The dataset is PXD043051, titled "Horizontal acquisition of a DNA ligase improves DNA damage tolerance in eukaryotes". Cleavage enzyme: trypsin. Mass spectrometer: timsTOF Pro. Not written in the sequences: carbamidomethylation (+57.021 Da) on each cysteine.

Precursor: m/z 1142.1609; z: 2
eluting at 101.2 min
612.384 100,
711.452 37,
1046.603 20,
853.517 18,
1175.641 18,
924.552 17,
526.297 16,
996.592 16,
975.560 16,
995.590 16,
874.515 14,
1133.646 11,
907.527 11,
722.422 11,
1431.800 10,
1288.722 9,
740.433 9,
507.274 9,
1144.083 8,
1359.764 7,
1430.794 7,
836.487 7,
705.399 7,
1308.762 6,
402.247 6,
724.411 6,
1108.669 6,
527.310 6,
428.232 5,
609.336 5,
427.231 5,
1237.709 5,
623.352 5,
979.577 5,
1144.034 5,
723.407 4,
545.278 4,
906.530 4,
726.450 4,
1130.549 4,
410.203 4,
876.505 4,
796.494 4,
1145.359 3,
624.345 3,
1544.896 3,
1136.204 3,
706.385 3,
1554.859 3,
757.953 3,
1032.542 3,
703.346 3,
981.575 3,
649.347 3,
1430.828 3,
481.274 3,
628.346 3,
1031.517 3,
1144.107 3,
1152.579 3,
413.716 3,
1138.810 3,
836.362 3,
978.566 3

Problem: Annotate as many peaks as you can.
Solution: 402.25 y3 +QVR; 612.38 y5 +PL; 711.45 y6 +V; 874.52 y7 +Y; 975.56 y8 +T; 1046.60 y9 +A; 1175.64 y10 +E; 1288.72 y11 +L; 1359.76 y12 +A; 1430.79 y13 +A; 427.23 b4; 526.30 b5 +V; 740.43 b7 +TL; 853.52 b8 +L; 924.55 b9 +A; 995.59 b10 +A; 1108.67 b11 +L; 1237.71 b12 +E; 1308.76 b13 +A; 410.20 b4-NH3; 609.34 b6-H2O; 722.42 b7-H2O; 723.41 b7-NH3; 836.49 b8-NH3; 906.53 b9-H2O; 907.53 b9-NH3; 978.57 b10-NH3; 1554.86 b15-H2O; 1133.65 prec-NH3++; 996.59 b10 13C; 1431.80 y13 13C

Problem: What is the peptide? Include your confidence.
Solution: QANLVTLLAALEATYVPLQVR
Confidence in the match: 0.99